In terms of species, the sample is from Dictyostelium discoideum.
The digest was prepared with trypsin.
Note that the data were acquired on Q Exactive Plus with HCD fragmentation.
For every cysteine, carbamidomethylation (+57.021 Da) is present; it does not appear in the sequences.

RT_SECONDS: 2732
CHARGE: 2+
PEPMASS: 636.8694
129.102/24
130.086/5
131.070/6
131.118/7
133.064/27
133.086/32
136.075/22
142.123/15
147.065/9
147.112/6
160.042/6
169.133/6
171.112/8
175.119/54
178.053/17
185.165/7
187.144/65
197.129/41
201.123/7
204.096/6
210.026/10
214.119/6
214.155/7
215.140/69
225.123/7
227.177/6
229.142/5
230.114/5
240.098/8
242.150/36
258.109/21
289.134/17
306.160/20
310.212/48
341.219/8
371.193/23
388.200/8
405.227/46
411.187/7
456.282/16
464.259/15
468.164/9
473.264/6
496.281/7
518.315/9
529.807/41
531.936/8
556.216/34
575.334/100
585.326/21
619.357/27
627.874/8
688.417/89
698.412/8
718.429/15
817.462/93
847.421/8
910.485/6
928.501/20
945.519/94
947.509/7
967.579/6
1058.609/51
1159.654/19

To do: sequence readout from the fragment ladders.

The precursor at m/z 636.8694, charge 2+, has a neutral mass of 1271.724 Da.

Stepping through the y ions from the C-terminus, beginning from water plus a proton (19.018):
y1 175.119: +156.101 = R
y2 306.160: +131.041 = M
y3 405.227: +99.067 = V
y4 518.315: +113.088 = L/I
y5 575.334: +57.019 = G
y6 688.417: +113.083 = L/I
y7 817.462: +129.045 = E
y8 945.519: +128.057 = Q
y9 1058.609: +113.090 = L/I
y10 1159.654: +101.045 = T
Whole peptide (MH+) minus the last y ion: 113.08 = L/I

The b ions, taken from the N-terminus, build up from a proton (1.007):
b2 215.140: +214.133 = a gap (could be L/I + T, in either order)
b4 456.282: +241.142 = a gap (could be L/I + Q, in either order)
b5 585.326: +129.044 = E
b6 698.412: +113.086 = L/I
b 967.579: +269.167 = a gap (could be L/I + R, in either order)
The whole peptide (MH+ - H2O) lies 287.14 above the last b ion, matching a gap (could be M + R, or T + W, in either order)

Match = ITIQELGIVMR, mass (calc.) = 1271.727 Da. Note that the steps do not separate L from I.

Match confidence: 99%
Interpreted peaks: 175.119 [y1], 306.160 [y2], 405.227 [y3], 518.315 [y4], 575.334 [y5], 688.417 [y6], 817.462 [y7], 945.519 [y8], 473.264 [y8++], 1058.609 [y9], 529.807 [y9++], 1159.654 [y10], 215.140 [b2], 456.282 [b4], 585.326 [b5], 698.412 [b6], 967.579 [b9], 289.134 [y2-NH3], 388.200 [y3-NH3], 928.501 [y8-NH3], 464.259 [y8-H2O++], 197.129 [b2-H2O], 310.212 [b3-H2O], 187.144 [a2], 171.112 [int LG], 214.155 [int IQ-CO], 230.114 [int QE-CO], 240.098 [int QE-H2O], 242.150 [int IQ], 258.109 [int QE], 371.193 [int IQE]